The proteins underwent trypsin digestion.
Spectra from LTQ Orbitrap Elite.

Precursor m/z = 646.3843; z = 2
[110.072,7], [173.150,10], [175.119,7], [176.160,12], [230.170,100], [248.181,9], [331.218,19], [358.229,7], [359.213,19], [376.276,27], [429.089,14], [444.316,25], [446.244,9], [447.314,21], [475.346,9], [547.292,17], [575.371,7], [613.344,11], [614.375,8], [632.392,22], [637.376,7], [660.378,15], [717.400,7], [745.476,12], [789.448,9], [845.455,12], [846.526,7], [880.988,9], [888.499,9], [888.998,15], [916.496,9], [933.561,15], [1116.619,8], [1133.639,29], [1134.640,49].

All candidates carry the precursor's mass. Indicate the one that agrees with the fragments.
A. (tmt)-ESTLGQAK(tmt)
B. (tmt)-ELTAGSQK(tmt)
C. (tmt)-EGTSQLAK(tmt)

It is A, (tmt)-ESTLGQAK(tmt).

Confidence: 99%
Fragment annotation:
| m/z | ion |
|---|---|
| 230.170 | tag ion |
| 376.276 | y1+ |
| 632.392 | y4+ |
| 447.314 | y2+ |
| 359.213 | b1+ |
| 331.218 | a1+ |
| 547.292 | b3+ |
| 660.378 | b4+ |
| 933.561 | y7+ |
| 745.476 | y5+ |
| 845.455 | b6+ |
| 446.244 | b2+ |
| 888.499 | a7+ |
| 916.496 | b7+ |
| 575.371 | y3+ |
| 637.376 | p-H2O++ |
| 717.400 | b5+ |
| 846.526 | y6+ |